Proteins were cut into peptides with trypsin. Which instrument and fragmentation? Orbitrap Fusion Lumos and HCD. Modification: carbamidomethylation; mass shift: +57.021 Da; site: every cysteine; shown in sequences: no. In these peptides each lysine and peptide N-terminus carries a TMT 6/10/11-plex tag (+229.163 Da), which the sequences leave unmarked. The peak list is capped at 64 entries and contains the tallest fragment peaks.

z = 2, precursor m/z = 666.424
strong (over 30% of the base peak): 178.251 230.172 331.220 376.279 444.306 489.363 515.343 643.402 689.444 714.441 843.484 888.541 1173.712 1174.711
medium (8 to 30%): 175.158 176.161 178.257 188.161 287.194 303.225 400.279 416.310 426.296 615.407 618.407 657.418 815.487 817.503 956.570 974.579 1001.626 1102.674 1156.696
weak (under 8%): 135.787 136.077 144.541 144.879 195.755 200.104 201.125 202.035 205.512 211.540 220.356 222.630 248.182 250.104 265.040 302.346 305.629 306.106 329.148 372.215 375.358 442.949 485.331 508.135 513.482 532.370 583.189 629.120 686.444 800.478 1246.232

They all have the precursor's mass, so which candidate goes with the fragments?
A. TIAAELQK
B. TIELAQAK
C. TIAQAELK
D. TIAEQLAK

The peptide is TIAQAELK (C). Matched b and y ion counts: 8 for A, 6 for B, 14 for C and 8 for D.

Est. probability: 0.99
Annotated peaks: y1 376.279; y2 489.363; y3 618.407; y4 689.444; y5 817.503; y6 888.541; y7 1001.626; b1 331.220; b2 444.306; b3 515.343; b4 643.402; b5 714.441; b6 843.484; b7 956.570; y5-NH3 800.478; b2-H2O 426.296; a1 303.225; a2 416.310; a4 615.407; a5 686.444; a6 815.487; p-H2O^2 657.418; int AQ 200.104; int QAE 329.148; tag ion 230.172